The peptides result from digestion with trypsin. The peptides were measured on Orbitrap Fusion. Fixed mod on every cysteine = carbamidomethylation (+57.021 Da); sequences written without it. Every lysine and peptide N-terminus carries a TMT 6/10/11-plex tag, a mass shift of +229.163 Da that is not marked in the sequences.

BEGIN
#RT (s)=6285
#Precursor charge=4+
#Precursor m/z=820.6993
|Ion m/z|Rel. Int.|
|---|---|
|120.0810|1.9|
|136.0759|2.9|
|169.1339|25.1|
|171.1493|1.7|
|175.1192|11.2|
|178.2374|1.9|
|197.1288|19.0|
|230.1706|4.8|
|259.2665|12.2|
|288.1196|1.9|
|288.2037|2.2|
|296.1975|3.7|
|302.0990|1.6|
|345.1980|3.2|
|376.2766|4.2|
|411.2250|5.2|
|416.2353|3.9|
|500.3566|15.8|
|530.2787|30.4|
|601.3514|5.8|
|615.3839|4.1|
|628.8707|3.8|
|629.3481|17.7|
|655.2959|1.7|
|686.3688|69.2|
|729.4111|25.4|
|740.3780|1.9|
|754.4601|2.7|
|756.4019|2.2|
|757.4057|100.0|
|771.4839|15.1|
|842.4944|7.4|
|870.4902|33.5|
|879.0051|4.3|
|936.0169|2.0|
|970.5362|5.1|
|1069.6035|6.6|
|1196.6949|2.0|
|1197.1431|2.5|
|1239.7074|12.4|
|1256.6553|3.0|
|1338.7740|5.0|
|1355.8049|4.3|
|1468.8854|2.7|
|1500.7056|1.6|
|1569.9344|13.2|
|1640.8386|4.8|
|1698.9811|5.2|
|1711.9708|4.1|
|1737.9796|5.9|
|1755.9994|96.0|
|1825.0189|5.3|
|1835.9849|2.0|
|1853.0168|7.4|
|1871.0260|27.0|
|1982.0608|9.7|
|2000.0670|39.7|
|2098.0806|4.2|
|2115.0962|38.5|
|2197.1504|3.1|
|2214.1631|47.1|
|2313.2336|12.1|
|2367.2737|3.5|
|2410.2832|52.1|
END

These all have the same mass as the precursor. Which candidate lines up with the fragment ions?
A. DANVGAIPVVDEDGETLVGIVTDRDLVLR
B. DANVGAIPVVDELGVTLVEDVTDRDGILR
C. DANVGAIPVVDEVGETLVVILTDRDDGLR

The answer is A, DANVGAIPVVDEDGETLVGIVTDRDLVLR. In terms of matched b and y ions, the counts are 25 for A, 16 for B and 16 for C.

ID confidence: 0.99
Annotation: 169.13 = int. PV-CO | 175.12 = y1+ | 197.13 = int. PV | 230.17 = intact tag | 288.12 = int. GET | 288.20 = y2+ | 296.20 = int. PVV | 302.10 = int. EDG | 345.20 = b1+ | 411.23 = int. PVVD | 416.24 = b2+ | 500.36 = y4+ | 530.28 = b3+ | 601.35 = a4+ | 615.38 = y5+ | 628.87 = y11++ | 629.35 = b4+ | 655.30 = int. PVVDED | 686.37 = b5+ | 729.41 = a6+ | 740.38 = b6-NH3+ | 754.46 = y6-NH3+ | 757.41 = b6+ | 771.48 = y6+ | 842.49 = a7+ | 870.49 = b7+ | 936.02 = y17++ | 970.54 = y8-NH3+ | 1069.60 = y9-NH3+ | 1197.14 = y22-NH3++ | 1239.71 = y11-NH3+ | 1338.77 = y12-NH3+ | 1355.80 = y12+ | 1468.89 = y13+ | 1569.93 = y14+ | 1698.98 = y15+ | 1737.98 = y16-H2O+ | 1756.00 = y16+ | 1853.02 = y17-H2O+ | 1871.03 = y17+ | 1982.06 = y18-H2O+ | 2000.07 = y18+ | 2098.08 = y19-NH3+ | 2115.10 = y19+ | 2197.15 = y20-NH3+ | 2214.16 = y20+ | 2313.23 = y21+ | 2410.28 = y22+